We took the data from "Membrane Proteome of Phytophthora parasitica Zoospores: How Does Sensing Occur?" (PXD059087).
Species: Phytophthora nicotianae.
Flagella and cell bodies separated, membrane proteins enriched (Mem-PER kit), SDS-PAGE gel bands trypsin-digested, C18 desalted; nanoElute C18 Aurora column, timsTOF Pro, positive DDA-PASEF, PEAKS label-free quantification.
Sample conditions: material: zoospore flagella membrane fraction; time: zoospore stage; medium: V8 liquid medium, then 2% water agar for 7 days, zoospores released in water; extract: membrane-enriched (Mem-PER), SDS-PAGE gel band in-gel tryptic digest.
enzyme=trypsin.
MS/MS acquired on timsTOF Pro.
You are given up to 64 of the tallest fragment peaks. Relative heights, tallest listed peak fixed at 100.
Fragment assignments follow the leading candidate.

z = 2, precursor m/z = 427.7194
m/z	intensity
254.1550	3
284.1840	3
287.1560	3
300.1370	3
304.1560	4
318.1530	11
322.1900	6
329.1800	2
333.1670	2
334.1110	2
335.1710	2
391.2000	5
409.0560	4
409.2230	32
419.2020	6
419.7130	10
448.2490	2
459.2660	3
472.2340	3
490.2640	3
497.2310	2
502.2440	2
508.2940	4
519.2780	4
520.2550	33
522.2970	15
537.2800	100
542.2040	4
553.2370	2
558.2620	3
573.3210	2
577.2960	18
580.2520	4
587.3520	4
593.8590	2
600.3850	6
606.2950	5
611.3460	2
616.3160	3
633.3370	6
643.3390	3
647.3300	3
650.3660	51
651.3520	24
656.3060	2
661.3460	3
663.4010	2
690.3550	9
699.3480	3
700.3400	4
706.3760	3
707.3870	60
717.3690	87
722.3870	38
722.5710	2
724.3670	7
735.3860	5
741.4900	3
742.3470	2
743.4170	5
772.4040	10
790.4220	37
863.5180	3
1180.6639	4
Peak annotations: y2 (322.1900); y3 (409.2230); y4 (537.2800); y5 (650.3660); y6 (707.3870); b3 (318.1530); y4-H2O (519.2780); y4-NH3 (520.2550); y5-NH3 (633.3370); y6-NH3 (690.3550); b3-H2O (300.1370); b6-CH4SO (616.3160); parent-NH3++ (419.2020)
Peptide call: M(ox)GLQSFR
Assignment confidence: highly likely, 90%
Modified residues: oxidation on M1
Molecular formula: C36H59N11O11S
Share of listed intensity explained: 46%
Bond coverage: 5 of 6
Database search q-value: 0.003
Neutral mass: 853.424 Da
Order taken from the database: F6-R7